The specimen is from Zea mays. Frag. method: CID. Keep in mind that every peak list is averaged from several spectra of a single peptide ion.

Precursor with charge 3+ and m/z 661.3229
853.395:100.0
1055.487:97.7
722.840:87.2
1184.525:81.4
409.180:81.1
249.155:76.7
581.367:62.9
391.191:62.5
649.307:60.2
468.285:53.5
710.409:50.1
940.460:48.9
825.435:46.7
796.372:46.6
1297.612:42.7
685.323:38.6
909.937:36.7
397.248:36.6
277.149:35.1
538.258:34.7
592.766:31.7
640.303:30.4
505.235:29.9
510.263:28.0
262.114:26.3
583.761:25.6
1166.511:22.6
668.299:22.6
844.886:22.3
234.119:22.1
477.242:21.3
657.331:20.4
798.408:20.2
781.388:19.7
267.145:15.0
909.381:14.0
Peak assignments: y3 +HIK at 397.248, y4 +A at 468.285, y5 +L at 581.367, y6 +E at 710.409, y7 +D at 825.435, y8 +D at 940.460, y9 +D at 1055.487, y10 +E at 1184.525, y10²⁺ at 592.766, y11 +L at 1297.612, y11²⁺ at 649.307, y12²⁺ +F at 722.840, y13²⁺ +F at 796.372, y14²⁺ +N at 853.395, y15²⁺ +L at 909.937, b2 +YL at 277.149, b3 +N at 391.191, b4 +F at 538.258, b5 +F at 685.323, b6 +L at 798.408, y10-H2O at 1166.511, y10-H2O²⁺ at 583.761, y11-H2O²⁺ at 640.303, y14-NH3²⁺ at 844.886, b5-NH3 at 668.299, b6-NH3 at 781.388, a2 at 249.155, a4 at 510.263, a5 at 657.331, int NF-CO at 234.119, int NF at 262.114, int NFF at 409.180
Putative IDs:
1. YLNFFLEDDDELAHIK: confident
Modified residues: none; Monoisotopic mass: 1980.9469 Da; Share of listed intensity explained: 95%